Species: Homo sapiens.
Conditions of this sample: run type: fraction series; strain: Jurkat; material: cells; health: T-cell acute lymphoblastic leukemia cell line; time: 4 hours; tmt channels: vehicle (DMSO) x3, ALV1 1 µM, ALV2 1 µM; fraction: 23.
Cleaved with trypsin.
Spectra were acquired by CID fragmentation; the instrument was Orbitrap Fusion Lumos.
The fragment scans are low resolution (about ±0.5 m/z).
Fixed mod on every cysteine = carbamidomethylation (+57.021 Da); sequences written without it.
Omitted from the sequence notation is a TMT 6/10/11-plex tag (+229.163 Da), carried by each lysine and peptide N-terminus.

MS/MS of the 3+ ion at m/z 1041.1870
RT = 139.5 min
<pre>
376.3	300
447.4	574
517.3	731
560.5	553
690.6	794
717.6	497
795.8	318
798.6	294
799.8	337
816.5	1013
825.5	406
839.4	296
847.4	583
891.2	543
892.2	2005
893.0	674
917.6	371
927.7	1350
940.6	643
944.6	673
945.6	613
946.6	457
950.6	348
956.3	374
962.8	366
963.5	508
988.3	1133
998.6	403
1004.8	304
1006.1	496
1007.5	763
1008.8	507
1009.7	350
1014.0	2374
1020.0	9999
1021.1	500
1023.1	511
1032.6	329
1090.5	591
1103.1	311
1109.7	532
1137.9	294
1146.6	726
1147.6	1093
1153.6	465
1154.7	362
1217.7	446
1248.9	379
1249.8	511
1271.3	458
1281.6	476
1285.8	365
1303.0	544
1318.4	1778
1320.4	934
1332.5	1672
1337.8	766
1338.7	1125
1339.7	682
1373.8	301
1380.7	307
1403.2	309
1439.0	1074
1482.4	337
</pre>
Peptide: DGDVTVTN(deam)DGATILSM(ox)MDVDHQIAK, probability 70%; or DGDVTVTN(deam)DGATILSMM(ox)DVDHQIAK, probability 20%
Too few site-determining ions to place the modification firmly.
Precursor neutral mass: 3120.539 Da
Peak identities (first sequence): [(376.3, "y1"), (447.4, "y2"), (517.3, "b3"), (560.5, "y3"), (816.5, "b6"), (825.5, "y5"), (917.6, "b7"), (940.6, "y6"), (988.3, "y16^2+"), (1032.6, "b8"), (1103.1, "y18^2+"), (1147.6, "b9"), (1153.6, "y19^2+"), (1217.7, "b21^2+"), (1281.6, "b22^2+"), (1285.8, "y9"), (1373.8, "b24^2+")]